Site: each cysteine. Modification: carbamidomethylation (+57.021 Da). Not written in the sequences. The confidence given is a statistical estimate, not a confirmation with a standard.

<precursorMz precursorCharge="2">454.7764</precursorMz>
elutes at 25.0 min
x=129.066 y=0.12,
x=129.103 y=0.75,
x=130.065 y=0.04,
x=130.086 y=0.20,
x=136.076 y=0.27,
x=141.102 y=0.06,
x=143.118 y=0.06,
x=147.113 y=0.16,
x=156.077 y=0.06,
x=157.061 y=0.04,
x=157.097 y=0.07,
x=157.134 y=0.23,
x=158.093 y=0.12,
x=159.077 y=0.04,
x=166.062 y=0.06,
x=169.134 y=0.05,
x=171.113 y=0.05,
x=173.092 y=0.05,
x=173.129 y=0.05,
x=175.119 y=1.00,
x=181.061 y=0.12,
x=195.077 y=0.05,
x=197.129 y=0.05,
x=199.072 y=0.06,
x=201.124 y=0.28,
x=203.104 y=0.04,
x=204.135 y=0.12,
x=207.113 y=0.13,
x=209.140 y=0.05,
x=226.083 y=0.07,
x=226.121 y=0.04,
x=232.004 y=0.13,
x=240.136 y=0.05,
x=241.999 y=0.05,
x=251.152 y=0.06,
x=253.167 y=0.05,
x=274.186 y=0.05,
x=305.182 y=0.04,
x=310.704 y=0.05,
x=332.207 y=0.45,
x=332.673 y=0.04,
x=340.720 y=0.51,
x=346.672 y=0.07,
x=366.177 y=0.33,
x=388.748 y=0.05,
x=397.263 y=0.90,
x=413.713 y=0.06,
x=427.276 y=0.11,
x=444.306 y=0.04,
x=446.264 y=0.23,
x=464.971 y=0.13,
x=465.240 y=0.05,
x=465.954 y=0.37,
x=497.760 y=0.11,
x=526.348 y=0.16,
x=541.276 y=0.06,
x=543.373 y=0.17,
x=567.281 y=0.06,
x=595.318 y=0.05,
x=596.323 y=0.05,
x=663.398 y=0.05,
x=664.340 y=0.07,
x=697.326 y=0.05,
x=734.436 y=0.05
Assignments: 175.119 -> y1, 444.306 -> y3, 543.373 -> y4, 340.720 -> y5(2+), 397.263 -> y6(2+), 366.177 -> b3, 734.436 -> b6, 158.093 -> y1-NH3, 427.276 -> y3-NH3, 526.348 -> y4-NH3, 332.207 -> y5-NH3(2+), 388.748 -> y6-NH3(2+), 201.124 -> a2, 446.264 -> prec-NH3(2+), 251.152 -> internal IH
Proposed peptide: N[Deamidated]IHVIRR 0.99
Explained intensity: 48%
Bonds covered: 5 of 6
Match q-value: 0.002
Source protein: Glutathione synthetase (GSS, P48637)
Residues: 231-237
Organism: Homo sapiens

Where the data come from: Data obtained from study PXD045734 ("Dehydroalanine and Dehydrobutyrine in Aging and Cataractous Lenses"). The biological source of the sample is Homo sapiens. Sample details: material: lens fiber cells; extract: urea-insoluble fraction; lens region: cortex. Protease for the digest: trypsin. The fragmentation method was HCD, and the measurements were made on Q Exactive.